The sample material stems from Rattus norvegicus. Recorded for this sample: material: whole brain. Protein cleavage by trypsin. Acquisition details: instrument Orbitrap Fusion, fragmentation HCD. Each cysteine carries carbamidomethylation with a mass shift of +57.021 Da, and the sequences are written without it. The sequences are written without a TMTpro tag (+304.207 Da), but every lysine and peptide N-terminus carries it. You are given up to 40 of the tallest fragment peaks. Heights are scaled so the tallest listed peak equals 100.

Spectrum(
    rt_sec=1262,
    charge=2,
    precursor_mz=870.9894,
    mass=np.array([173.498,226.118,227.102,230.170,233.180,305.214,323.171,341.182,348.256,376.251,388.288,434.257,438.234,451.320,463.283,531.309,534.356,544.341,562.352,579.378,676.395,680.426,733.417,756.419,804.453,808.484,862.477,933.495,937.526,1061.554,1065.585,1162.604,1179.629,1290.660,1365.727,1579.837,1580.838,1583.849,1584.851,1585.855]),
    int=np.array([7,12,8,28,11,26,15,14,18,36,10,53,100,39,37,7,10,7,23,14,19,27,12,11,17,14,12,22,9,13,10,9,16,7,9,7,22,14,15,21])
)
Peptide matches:
#1 ASVNGAEQTQK - 99%
PTMs: only the fixed ones
Elemental formula: C61[13C]14H127N17[15N]4O25
Precursor error: -1.2 ppm
Intensity explained: 53%
Protein's organism: Rattus norvegicus
Residues whose order the peaks leave open: none
Peak assignments: 305.214 -> whole tag; 348.256 -> a1; 376.251 -> b1; 451.320 -> y1; 463.283 -> b2; 534.356 -> a3; 544.341 -> b3-H2O; 562.352 -> b3; 579.378 -> y2; 676.395 -> b4; 680.426 -> y3; 733.417 -> b5; 804.453 -> b6; 808.484 -> y4; 862.477 -> p-NH3++; 933.495 -> b7; 937.526 -> y5; 1061.554 -> b8; 1065.585 -> y7; 1162.604 -> b9; 1179.629 -> y8; 1290.660 -> b10; 1365.727 -> y10